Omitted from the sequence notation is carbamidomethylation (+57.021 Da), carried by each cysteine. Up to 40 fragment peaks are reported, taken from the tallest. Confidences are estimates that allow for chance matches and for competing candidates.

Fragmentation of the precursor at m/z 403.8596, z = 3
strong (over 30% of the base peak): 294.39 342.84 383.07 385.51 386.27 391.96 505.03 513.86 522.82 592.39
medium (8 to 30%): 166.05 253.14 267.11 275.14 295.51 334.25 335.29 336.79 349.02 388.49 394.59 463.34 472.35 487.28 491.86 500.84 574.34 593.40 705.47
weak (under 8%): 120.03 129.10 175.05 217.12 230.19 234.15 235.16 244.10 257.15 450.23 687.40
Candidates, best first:
#1 HHETISHTTF [almost certain, 99%]
Mods: none | Chemical formula: C53H76N16O17 | Calculated mass: 1208.5574 Da | Error: -0.4 ppm | Explained intensity: 42% | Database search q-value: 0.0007 | Measured neutral mass: 1208.557 Da | Order not fixed by the main ion series: E3-I5, S6-T8
Matched peaks:
- 166.05: y(1)
- 267.11: y(2)
- 592.39: y(5)
- 275.14: b(2)
- 472.35: b(8)²⁺
- 522.82: b(9)²⁺
- 349.02: b(9)³⁺
- 257.15: b(2)-H2O
- 463.34: b(8)-H2O²⁺
- 513.86: b(9)-H2O²⁺
- 253.14: b(4)²⁺ or y(4)²⁺
- 487.28: y(4)-H2O or b(4)-H2O
- 505.03: y(4) or b(4)
- 705.47: y(6) or b(6)
- 120.03: imm(F)
- 593.40: y(5) iso1

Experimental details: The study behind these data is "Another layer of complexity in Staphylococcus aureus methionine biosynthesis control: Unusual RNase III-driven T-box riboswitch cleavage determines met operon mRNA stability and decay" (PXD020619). Sampled organism(s): Staphylococcus aureus subsp. aureus str. Newman. Recorded for this sample: strain: Newman; material: cells; medium: chemically defined medium without methionine; treatment: methionine addition after methionine deprivation; dose: 10 mM methionine. Digest: trypsin. Expect fragment mass errors of up to 0.5 m/z.